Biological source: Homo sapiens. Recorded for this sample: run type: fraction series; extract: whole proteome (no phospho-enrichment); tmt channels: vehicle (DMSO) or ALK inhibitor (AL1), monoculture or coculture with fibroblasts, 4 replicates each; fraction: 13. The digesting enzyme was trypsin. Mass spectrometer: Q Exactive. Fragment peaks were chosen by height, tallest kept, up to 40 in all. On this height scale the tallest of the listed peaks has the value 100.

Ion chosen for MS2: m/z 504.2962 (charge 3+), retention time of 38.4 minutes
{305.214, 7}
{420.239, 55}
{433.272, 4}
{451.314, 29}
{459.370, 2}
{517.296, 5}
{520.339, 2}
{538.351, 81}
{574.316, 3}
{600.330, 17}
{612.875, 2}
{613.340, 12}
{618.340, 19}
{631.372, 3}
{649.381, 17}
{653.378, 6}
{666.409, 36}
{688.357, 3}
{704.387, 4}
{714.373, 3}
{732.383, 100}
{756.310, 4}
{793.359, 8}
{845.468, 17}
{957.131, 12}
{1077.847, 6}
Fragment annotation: 451.314 (y1 +K[+304.2071]); 538.351 (y2 +S); 666.409 (y3 +Q); 420.239 (b1 +[+304.2071]-D); 517.296 (b2 +P); 618.340 (b3 +T); 732.383 (b4 +N); 845.468 (b5 +I); 520.339 (y2-H2O); 649.381 (y3-NH3); 600.330 (b3-H2O); 714.373 (b4-H2O); 704.387 (a4); 305.214 (tag ion)
Likeliest peptide: [+304.2071]-DPTNIQSK[+304.2071] [0.99]
Mods: a TMTpro tag on the N-terminus and a TMTpro tag on K8; Chemical formula: C53[13C]14H113N13[15N]4O21; Matched intensity: 86%; Bond coverage: 7 of 7; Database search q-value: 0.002; Source protein: Spectrin alpha chain, non-erythrocytic 1 (SPTAN1, Q13813); Location: 1581-1588; Measured neutral mass: 1509.867 Da